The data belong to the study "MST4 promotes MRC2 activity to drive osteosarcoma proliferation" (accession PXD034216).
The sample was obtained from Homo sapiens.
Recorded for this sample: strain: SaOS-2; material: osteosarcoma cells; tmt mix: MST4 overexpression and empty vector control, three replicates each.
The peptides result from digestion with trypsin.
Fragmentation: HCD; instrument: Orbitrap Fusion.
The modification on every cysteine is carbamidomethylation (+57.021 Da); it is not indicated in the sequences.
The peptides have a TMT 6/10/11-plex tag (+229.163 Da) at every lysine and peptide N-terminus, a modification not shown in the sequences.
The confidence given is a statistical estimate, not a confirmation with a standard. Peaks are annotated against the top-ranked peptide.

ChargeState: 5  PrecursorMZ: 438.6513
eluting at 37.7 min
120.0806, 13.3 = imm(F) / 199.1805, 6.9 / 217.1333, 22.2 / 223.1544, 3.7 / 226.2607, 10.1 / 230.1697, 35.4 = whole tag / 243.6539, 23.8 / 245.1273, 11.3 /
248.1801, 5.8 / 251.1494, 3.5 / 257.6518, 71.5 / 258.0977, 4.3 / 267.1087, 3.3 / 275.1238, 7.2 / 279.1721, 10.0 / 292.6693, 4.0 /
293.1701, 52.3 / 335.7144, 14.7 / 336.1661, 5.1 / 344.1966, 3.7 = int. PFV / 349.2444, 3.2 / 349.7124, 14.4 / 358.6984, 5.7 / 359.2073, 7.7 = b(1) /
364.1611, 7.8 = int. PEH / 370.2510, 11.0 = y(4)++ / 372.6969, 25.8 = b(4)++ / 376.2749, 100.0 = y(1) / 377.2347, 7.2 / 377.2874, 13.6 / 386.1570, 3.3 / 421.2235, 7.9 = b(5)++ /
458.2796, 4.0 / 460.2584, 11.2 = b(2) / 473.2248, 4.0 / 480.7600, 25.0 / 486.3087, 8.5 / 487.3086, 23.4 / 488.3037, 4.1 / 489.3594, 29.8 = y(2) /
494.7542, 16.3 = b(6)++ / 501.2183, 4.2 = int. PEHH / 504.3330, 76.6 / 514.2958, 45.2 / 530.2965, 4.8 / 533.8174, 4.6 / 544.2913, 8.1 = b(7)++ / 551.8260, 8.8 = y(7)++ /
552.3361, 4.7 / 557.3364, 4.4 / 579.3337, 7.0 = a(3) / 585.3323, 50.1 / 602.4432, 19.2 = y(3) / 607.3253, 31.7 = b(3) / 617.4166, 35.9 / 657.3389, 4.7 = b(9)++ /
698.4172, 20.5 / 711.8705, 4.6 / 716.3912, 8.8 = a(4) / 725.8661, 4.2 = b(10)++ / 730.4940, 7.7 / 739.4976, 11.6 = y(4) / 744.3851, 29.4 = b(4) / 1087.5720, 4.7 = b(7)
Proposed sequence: ETFHPFVPEHHLIK
How sure: almost certain
Modified residues: only the fixed ones; Molecular formula: C99[13C]8H159N23[15N]2O24; Precursor mass error: +0.1 ppm; Share of listed intensity explained: 39%; Bond coverage: 12 of 13; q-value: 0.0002; From protein: Glycoprotein-N-acetylgalactosamine 3-beta-galactosyltransferase 1 (C1GALT1, Q9NS00); Position in protein: 264-277; Species: Homo sapiens; Neutral mass: 2188.220 Da; Residues whose order the peaks leave open: P8-E9